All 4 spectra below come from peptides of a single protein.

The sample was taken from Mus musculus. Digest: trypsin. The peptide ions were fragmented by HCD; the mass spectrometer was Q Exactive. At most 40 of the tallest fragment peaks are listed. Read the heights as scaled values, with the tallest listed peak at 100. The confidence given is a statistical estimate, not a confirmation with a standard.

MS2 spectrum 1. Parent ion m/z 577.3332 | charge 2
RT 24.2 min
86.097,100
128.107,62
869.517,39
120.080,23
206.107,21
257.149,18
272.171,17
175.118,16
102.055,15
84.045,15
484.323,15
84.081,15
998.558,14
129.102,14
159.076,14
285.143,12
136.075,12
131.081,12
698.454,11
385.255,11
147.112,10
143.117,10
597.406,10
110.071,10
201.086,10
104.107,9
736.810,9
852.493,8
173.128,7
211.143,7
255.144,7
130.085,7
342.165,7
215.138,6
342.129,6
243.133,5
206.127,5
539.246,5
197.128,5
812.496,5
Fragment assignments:
y1 +R	175.118
y2 +P	272.171
y3 +I	385.255
y4 +V	484.323
y5 +L	597.406
y6 +T	698.454
y7 +N	812.496
y8 +G	869.517
y9 +E	998.558
b2 +(ac)-IE	285.143
b3 +G	342.165
y2-NH3	255.144
y8-NH3	852.493
b5-H2O	539.246
a1	128.107
a2	257.149
int. TL-H2O	197.128
int. IP	211.143
int. TL	215.138
E-H2O immonium	84.045
L/I immonium	86.097
E immonium	102.055
ID: (ac)-IEGNTLVIPR, very likely, 85%; something unlisted, long shot, 15%

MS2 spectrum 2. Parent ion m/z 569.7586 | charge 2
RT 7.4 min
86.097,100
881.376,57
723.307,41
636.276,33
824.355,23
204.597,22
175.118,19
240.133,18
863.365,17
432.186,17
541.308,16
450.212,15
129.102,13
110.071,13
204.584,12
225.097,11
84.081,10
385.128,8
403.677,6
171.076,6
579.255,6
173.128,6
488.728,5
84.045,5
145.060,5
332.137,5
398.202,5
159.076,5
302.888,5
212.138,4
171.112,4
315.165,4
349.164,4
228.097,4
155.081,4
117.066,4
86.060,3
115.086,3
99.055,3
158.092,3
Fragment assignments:
y1 +R	175.118
y2 +C(pam)	349.164
y3 +T	450.212
y4 +E	579.255
y5 +G	636.276
y6 +S	723.307
y7 +T	824.355
y8 +G	881.376
b2 +GS	145.060
b4 +LG	315.165
y1-NH3	158.092
y2-NH3	332.137
y7-H2O 2+	403.677
y8-H2O	863.365
y8-H2O 2+	432.186
y9-H2O 2+	488.728
b3-H2O	240.133
b5-H2O	398.202
a2	117.066
int. GT	159.076
int. LG	171.112
E-H2O immonium	84.045
L/I immonium	86.097
ID: GSLGTSGETC(pam)R, very likely, 90%

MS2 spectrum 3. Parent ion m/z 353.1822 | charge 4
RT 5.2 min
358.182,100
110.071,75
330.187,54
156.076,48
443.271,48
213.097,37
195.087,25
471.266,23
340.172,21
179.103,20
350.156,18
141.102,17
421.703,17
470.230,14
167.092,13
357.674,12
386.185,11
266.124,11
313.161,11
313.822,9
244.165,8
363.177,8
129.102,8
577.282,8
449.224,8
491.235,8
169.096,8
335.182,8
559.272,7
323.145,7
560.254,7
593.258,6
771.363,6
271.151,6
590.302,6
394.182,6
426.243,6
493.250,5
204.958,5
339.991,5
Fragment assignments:
y1 +H	156.076
y2 +G	213.097
y3 +H	350.156
y4 +V	449.224
y5 +Q	577.282
y6 2+ +H	357.674
y7 +G	771.363
y7 2+	386.185
y8 2+ +A	421.703
y9 2+ +P	470.230
y9 3+	313.822
b3 +RGG	271.151
b4 +S	358.182
b5 +L	471.266
y2-H2O	195.087
y5-NH3	560.254
b4-H2O	340.172
b12-H2O 2+	590.302
a4	330.187
a5	443.271
int. PA-CO	141.102
int. PA	169.096
int. HQ	266.124
int. GHQ	323.145
int. PAGH	363.177
int. AGHQ	394.182
int. PAGHQ	491.235
H immonium	110.071
ID: RGGSLPAGHQVHGH, near certain, 99%

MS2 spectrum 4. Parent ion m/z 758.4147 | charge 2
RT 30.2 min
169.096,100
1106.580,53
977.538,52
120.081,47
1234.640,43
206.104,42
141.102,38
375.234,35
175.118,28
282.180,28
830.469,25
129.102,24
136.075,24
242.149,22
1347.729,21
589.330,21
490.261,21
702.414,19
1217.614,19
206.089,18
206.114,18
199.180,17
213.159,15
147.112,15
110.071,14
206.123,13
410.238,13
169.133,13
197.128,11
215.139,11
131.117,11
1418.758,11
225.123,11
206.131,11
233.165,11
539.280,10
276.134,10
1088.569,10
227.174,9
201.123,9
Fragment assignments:
y1 +R	175.118
y3 +LS	375.234
y4 +D	490.261
y5 +V	589.330
y6 +L	702.414
y7 +Q	830.469
y8 +F	977.538
y9 +E	1106.580
y10 +Q	1234.640
y11 +L	1347.729
y12 +A	1418.758
b2 +PA	169.096
b3 +L	282.180
b4 +Q	410.238
b5 +E	539.280
y9-H2O	1088.569
y10-NH3	1217.614
a2	141.102
int. LS	201.123
int. LV	213.159
int. LQ	242.149
int. FQ	276.134
F immonium	120.081
ID: PALQEFQLVDLSR, near certain, 99%

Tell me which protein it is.
Basement membrane-specific heparan sulfate proteoglycan core protein (Hspg2, Q05793).